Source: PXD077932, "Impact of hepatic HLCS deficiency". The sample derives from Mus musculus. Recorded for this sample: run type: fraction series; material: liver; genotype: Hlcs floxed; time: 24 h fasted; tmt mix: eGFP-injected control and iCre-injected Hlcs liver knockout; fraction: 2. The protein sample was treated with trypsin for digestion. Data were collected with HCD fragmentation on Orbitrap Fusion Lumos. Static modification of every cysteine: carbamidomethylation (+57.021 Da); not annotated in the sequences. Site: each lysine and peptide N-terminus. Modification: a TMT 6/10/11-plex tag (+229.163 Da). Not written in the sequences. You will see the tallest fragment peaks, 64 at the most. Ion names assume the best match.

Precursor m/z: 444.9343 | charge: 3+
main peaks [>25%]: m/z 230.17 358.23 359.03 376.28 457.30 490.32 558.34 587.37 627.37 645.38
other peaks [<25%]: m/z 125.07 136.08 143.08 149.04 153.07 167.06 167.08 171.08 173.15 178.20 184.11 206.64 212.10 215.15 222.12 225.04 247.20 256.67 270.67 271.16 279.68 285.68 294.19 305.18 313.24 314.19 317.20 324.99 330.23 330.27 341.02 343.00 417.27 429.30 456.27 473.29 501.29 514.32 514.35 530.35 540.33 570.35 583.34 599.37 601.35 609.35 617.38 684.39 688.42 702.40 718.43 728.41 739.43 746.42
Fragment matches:
184.11	internal-PN-CO
212.10	internal-PN
230.17	whole tag
285.68	y3-NH3++
294.19	y3++
330.23	a1
358.23	b1
376.28	y1
429.30	a2
457.30	b2
473.29	y2-NH3
490.32	y2
530.35	a3
540.33	b3-H2O
558.34	b3
570.35	y3-NH3
587.37	y3
617.38	a4
627.37	b4-H2O
645.38	b4
688.42	y4
718.43	a5
728.41	b5-H2O
746.42	b5
Putative IDs: {"QVTSTPNK": 0.99}
PTMs: only the fixed ones
Monoisotopic mass: 1331.7815 Da
Precursor mass error: -0.3 ppm
Intensity explained: 73%
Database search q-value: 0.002
Protein match: Deaminated glutathione amidase (Nit1, Q8VDK1)
Protein's organism: Mus musculus
Measured neutral mass: 1331.781 Da
Peptide ends: one end was not made by the enzyme